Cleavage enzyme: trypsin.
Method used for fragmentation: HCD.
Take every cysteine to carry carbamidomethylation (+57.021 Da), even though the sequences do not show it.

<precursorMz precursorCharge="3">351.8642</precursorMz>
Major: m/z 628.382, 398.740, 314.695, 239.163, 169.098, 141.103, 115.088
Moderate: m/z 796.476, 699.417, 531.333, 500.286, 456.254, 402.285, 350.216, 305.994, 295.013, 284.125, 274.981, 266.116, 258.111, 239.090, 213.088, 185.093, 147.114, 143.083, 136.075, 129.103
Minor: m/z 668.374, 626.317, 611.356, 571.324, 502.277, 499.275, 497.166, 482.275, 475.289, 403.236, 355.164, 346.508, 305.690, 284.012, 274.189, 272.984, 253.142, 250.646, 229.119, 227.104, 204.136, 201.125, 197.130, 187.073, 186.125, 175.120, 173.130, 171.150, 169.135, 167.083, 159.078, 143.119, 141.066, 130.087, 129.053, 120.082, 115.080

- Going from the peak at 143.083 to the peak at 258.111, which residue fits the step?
  A gap of 115.028 fits aspartate (D), residue mass 115.027.

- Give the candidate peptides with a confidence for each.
    AADPAPEVRK 99%

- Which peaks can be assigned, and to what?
  628.382 [y5]; 314.695 [y5++]; 115.088 [a2]; 398.740 [y7++]; 141.103 [internal-PA-CO]; 169.098 [internal-PA]; 143.083 [b2]; 699.417 [y6]; 284.125 [internal-ADP]; 402.285 [y3]; 213.088 [internal-DP]; 129.103 [y1-H2O]; 185.093 [internal-DP-CO]; 147.114 [y1]; 456.254 [y8++]; 350.216 [y6++]; 531.333 [y4]; 796.476 [y7]; 258.111 [b3]; 130.087 [y1-NH3]; 355.164 [b4]; 482.275 [internal-PEVR]; 227.104 [internal-PE]; 187.073 [internal-AD]; 159.078 [internal-AD-CO]; 611.356 [y5-NH3]; 229.119 [internal-EV]; 305.690 [y5-H2O++]; 201.125 [internal-EV-CO]

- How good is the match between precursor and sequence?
  The deviation from the calculated m/z of 351.8611 is +8.8 ppm.

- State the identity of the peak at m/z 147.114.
  The ion observed at m/z 147.114 is y1. It represents the last residue (K), charge 1+.

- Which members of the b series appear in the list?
  b2, b3 and b4.

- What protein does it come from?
  Mitotic interactor and substrate of PLK1 (MISP, Q8IVT2), residues 407 to 416.